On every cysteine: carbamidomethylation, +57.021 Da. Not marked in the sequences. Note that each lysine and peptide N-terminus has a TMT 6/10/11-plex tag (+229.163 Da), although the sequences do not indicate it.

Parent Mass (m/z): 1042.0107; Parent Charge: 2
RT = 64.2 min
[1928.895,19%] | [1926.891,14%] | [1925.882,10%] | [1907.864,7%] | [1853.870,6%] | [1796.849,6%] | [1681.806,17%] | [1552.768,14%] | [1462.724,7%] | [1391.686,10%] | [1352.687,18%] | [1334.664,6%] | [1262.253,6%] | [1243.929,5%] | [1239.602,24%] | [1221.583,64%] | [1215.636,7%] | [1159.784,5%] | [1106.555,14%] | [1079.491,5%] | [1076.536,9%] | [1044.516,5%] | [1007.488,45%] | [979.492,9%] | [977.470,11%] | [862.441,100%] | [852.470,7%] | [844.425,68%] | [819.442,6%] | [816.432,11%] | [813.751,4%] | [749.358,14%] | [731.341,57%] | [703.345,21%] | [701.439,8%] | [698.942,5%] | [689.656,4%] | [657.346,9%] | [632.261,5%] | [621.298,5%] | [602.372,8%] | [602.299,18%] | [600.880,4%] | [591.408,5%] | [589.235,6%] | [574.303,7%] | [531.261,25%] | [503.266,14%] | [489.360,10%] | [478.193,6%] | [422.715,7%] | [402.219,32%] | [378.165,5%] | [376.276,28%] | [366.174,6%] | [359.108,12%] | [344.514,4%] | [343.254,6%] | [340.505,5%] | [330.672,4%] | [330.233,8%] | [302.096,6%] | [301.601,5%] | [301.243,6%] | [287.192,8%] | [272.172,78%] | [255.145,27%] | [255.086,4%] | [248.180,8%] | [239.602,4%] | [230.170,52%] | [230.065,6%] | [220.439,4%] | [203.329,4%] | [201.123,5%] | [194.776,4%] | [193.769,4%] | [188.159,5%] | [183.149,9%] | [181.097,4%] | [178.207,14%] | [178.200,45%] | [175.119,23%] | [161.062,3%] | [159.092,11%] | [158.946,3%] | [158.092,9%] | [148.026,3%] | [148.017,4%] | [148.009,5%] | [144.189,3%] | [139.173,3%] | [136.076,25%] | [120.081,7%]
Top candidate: GDEAELYVDIGAYGEPR
How sure: 99%
Chemical formula: C89[13C]4H140N21[15N]O32 | Calculated mass: 2082.0109 Da | Mass error: -1.9 ppm | Explained intensity: 67% | From protein: Delta(24)-sterol reductase (Dhcr24, Q8VCH6) | Protein positions: 428-444 | Measured neutral mass: 2082.007 Da
Annotated peaks: y1+ = 175.12 | y2+ = 272.17 | y5+ = 621.30 | y7+ = 749.36 | y8+ = 862.44 | y9+ = 977.47 | y10+ = 1076.54 | y11+ = 1239.60 | y12+ = 1352.69 | y14+ = 1552.77 | y15+ = 1681.81 | y16+ = 1796.85 | b1+ = 287.19 | b2+ = 402.22 | b3+ = 531.26 | b4+ = 602.30 | b5+ = 731.34 | b6+ = 844.43 | b7+ = 1007.49 | b8+ = 1106.56 | b9+ = 1221.58 | b10+ = 1334.66 | b11+ = 1391.69 | b12+ = 1462.72 | y1-NH3+ = 158.09 | y2-NH3+ = 255.15 | y8-H2O++ = 422.72 | a3+ = 503.27 | a4+ = 574.30 | a5+ = 703.35 | a6+ = 816.43 | a7+ = 979.49 | internal-YVD = 378.17 | Y immonium = 136.08 | whole tag = 230.17

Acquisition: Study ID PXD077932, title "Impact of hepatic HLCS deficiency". The sample material stems from Mus musculus. The sample: run type: fraction series; material: liver; genotype: Hlcs floxed; time: 24 h fasted; tmt mix: eGFP-injected control and iCre-injected Hlcs liver knockout; fraction: 12. The proteins underwent trypsin digestion. Measured on Orbitrap Fusion Lumos (HCD).